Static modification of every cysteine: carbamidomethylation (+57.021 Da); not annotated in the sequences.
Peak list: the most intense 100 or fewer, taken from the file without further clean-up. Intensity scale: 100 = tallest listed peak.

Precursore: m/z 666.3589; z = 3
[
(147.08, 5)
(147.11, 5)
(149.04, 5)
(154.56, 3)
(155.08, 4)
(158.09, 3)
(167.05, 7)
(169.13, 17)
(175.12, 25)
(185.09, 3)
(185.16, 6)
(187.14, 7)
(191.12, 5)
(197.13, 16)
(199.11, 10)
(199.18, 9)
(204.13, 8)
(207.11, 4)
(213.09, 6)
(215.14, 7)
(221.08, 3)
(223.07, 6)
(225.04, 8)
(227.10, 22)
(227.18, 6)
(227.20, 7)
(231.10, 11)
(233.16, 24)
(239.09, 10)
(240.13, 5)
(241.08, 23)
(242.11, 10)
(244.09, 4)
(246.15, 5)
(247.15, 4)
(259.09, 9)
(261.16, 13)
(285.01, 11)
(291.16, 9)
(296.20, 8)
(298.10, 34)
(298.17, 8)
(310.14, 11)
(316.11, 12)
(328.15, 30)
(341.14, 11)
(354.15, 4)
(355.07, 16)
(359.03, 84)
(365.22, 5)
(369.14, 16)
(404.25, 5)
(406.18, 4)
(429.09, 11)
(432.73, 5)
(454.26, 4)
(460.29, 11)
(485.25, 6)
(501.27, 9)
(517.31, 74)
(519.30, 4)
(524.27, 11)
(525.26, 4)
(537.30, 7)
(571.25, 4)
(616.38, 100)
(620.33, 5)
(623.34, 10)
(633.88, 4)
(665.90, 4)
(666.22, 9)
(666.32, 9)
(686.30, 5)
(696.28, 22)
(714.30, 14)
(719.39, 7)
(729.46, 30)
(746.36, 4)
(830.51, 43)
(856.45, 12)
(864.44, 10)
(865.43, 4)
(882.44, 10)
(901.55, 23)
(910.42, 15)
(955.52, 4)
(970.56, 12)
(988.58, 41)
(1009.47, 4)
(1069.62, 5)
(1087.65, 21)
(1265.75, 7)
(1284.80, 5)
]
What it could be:
1) EEGAPETPVVSATIVGTLAR | very strong, 99%
Chemical formula: C86H145N23O31; Precursor mass error: +3.6 ppm; Intensity explained: 61%; Protein match: Plectin (Plec, P30427); Order not shown by the fragments: A4-T7, P8-V9, T17-A19
Annotation:
- y1-NH3, 158.09
- int PV-CO, 169.13
- y1, 175.12
- int TI-CO, 187.14
- int PV, 197.13
- int TP, 199.11
- int TI, 215.14
- int PE, 227.10
- a2, 231.10
- b2-H2O, 241.08
- b2, 259.09
- int PVV, 296.20
- b3-H2O, 298.10
- int TPV, 298.17
- int PET-H2O, 310.14
- b3, 316.11
- int PET, 328.15
- b4-H2O, 369.14
- int PVVSA, 454.26
- y4, 460.29
- y5, 517.31
- int PETPV, 524.27
- y6, 616.38
- y19 3+, 623.34
- y13-NH3 2+, 633.88
- a7, 686.30
- b7-H2O, 696.28
- b7, 714.30
- y7, 729.46
- y8, 830.51
- y9, 901.55
- b9, 910.42
- y10-H2O, 970.56
- y10, 988.58
- b10, 1009.47
- y11-H2O, 1069.62
- y11, 1087.65
- y13-H2O, 1265.75

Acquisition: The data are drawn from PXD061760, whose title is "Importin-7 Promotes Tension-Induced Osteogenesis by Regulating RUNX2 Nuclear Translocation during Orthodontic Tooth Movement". Sample origin: Rattus norvegicus. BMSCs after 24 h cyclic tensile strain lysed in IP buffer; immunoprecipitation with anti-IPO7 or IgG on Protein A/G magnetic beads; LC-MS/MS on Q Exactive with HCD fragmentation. Experimental condition: material: bone marrow mesenchymal stem cells (lysate); pull-down: anti-IPO7 antibody; extract: immunoprecipitate. The proteins were cleaved with trypsin. The data come from Q Exactive. Fragment m/z values are singly charged equivalents where a charge could be assigned, and as recorded otherwise.